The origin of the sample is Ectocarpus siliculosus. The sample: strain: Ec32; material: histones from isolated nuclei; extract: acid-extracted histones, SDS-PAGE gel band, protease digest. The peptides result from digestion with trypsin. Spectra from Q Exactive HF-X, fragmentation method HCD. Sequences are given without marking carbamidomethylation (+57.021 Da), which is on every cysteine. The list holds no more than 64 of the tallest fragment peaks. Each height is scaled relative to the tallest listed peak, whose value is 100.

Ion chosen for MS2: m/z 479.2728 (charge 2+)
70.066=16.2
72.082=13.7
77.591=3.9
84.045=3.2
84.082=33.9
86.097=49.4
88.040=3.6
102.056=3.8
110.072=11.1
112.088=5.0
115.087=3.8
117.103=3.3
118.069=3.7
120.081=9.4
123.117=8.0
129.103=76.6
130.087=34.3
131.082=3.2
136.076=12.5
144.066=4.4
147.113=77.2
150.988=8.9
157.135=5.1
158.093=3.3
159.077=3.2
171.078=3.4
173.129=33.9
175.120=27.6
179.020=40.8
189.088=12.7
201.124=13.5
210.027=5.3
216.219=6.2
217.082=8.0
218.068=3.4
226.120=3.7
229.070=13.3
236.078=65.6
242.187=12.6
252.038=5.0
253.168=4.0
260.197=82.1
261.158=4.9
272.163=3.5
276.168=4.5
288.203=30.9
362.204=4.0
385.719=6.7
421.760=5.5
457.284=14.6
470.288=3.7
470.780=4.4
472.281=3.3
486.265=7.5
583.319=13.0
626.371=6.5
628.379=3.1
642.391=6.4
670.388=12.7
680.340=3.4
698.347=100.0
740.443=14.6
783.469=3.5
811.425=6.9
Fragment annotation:
m/z 147.113: y1 +K
m/z 260.197: y2 +I
m/z 472.281: y4 +PD
m/z 628.379: y5 +R
m/z 421.760: y7^2 +TI
m/z 217.082: b2 +DT
m/z 486.265: b4 +IR
m/z 583.319: b5 +P
m/z 698.347: b6 +D
m/z 811.425: b7 +I
m/z 129.103: y1-H2O
m/z 130.087: y1-NH3
m/z 242.187: y2-H2O
m/z 680.340: b6-H2O
m/z 88.040: a1
m/z 189.088: a2
m/z 70.066: P immonium
m/z 84.082: K-NH3 immonium
m/z 86.097: L/I immonium
m/z 112.088: R-NH3 immonium
Suggested sequence: DTIRPDIK
Assignment confidence: secure
PTMs: none
Chemical formula: C41H72N12O14
Theoretical neutral mass: 956.5291 Da
Intensity explained: 55%
Organism: Ectocarpus siliculosus
Neutral mass: 956.531 Da